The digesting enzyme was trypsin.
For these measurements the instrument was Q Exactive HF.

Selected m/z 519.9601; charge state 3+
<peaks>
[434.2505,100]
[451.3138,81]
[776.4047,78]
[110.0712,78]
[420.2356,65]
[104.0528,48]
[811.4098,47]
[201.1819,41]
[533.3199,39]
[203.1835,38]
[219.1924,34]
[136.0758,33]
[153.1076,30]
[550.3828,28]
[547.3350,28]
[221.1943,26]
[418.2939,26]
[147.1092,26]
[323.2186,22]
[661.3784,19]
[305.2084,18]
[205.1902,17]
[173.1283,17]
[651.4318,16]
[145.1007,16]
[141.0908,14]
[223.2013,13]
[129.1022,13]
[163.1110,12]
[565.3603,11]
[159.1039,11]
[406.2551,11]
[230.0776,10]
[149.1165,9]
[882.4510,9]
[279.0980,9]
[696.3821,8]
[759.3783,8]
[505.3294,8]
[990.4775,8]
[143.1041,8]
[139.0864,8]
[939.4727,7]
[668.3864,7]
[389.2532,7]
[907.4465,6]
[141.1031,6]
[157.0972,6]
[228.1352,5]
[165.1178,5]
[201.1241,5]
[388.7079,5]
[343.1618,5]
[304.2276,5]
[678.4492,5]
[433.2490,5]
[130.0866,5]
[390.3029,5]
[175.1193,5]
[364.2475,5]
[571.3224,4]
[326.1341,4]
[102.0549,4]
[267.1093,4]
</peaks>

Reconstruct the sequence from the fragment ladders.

The 3+ precursor at m/z 519.9601 corresponds to a neutral mass of 1556.858 Da.

We read the y series from the C-terminus, starting from water plus a proton (19.018):
y1 451.3138: +432.2960 = K(+304.21)
y2 550.3828: +99.0690 = V
y3 651.4318: +101.0490 = T
Between the last y ion and the whole peptide (MH+): 906.43 = a gap (residues unknown)

b ions read from the N-terminal end; the starting point is a proton (1.007):
b1 434.2505: +433.2432 = E with the terminal +304.21
b2 547.3350: +113.0845 = L/I
b3 661.3784: +114.0434 = N
b4 776.4047: +115.0263 = D
b5 907.4465: +131.0418 = M
From the end of the b ladder to the whole peptide (MH+, less water): 632.41 = a gap (residues unknown)

Answer: the peptide is [+304.2054]-EINDMTVK[+304.2054], with calculated mass 1556.869 Da. The mass differences alone cannot distinguish L from I.

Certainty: 99%
Ions assigned: imm(E) at 102.0549, imm(M) at 104.0528, whole tag at 305.2084, internal IND at 343.1618, a_1 at 406.2551, b_1 at 434.2505, y_1 at 451.3138, b_2 at 547.3350, y_2 at 550.3828, y_3 at 651.4318, b_3 at 661.3784, b_4-NH3 at 759.3783, b_4 at 776.4047, b_5 at 907.4465, b_6-H2O at 990.4775